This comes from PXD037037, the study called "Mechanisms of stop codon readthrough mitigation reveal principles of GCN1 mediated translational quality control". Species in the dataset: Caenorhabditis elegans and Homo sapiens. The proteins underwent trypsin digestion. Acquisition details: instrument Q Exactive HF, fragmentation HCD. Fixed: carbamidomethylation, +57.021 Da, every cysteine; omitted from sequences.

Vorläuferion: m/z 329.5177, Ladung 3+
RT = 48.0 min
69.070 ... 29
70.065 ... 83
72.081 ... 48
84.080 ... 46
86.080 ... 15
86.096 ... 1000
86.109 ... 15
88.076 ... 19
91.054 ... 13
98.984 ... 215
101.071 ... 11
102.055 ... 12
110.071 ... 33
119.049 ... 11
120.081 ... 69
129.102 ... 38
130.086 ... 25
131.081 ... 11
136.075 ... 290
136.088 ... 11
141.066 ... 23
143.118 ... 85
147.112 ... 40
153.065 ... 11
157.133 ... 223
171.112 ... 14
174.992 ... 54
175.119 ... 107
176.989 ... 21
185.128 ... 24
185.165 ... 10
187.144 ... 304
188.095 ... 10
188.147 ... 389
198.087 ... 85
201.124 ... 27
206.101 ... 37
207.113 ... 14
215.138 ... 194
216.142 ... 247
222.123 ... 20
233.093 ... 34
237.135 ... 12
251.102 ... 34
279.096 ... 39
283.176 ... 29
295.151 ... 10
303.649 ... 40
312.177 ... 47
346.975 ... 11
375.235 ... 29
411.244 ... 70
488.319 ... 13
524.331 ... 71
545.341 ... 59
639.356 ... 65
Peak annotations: 72.081 is imm(V), 86.096 is imm(L/I), 110.071 is imm(H), 136.075 is imm(Y), 157.133 is a2, 175.119 is y1, 185.128 is b2, 237.135 is int VH, 251.102 is int YD-28, 279.096 is int YD, 295.151 is y2-17, 312.177 is y2, 411.244 is y3, 524.331 is y4, 639.356 is y5
Candidate: AIYDIVHR
Confidence: 99%
Monoisotopic mass: 985.5345 Da | Explained intensity: 46% | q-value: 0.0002 | Species: Homo sapiens